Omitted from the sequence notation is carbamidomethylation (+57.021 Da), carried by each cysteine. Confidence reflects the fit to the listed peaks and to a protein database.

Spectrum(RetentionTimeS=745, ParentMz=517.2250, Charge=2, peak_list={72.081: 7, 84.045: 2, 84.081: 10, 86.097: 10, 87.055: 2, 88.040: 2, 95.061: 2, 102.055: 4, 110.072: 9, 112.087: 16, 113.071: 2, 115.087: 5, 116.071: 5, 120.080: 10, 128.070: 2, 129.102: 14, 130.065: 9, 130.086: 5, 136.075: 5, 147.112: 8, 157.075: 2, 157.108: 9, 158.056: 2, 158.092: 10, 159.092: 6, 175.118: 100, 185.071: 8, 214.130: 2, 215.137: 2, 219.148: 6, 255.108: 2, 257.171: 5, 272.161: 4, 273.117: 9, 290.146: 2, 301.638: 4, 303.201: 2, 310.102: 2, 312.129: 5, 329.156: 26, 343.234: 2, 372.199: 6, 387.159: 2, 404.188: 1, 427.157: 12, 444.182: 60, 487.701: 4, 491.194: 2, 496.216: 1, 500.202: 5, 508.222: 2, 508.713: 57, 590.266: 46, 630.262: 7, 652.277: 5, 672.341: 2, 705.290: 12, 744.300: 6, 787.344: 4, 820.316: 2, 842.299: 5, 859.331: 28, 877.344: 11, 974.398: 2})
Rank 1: RGDDWNDR [0.99]
Monoisotopic mass: 1032.4373 Da; Bond coverage: 7 of 7; Protein: Serrate RNA effector molecule homolog (SRRT, Q9BXP5); Residues: 34-41; Order taken from the database: none
Peaks accounted for: y1 175.12 | b4 444.18 | prec-NH3++ 508.71 | y4 590.27 | b7 859.33 | b3 329.16 | immonium R-NH3 112.09 | b4-NH3 427.16 | y5 705.29 | y7 877.34 | y1-NH3 158.09 | y1-H2O 157.11 | y2-NH3 273.12 | b5 630.26 | b6 744.30 | immonium W 159.09 | b3-NH3 312.13 | b7-NH3 842.30 | prec-H2O++ 508.22 | b2 214.13 | immonium N 87.06 | immonium D 88.04 | y3-NH3 387.16 | y2 290.15 | y6 820.32 | y3 404.19

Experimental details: Taxon: Homo sapiens. The protease here was trypsin. Ions fragmented via HCD.